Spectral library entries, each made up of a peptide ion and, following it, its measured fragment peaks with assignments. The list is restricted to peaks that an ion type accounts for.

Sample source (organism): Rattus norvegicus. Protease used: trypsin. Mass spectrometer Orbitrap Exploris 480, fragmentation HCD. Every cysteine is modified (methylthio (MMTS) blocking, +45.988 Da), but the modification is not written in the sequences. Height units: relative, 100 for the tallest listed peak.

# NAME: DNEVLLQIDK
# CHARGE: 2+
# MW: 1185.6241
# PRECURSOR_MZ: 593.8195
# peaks
	230.077;100 [b2+]
	729.451;36 [y6+]
	616.367;19 [y5+]
	147.113;19 [y1+]
	359.120;19 [b3+]
	129.102;18 [y1-H2O+]
	828.520;18 [y7+]
	202.082;13 [a2+]
	213.050;12 [b2-NH3+]
	212.066;11 [b2-H2O+]
	957.565;11 [y8+]
	503.283;9 [y4+]
	375.225;9 [y3+]
	262.140;8 [y2+]
Confidence: 0.99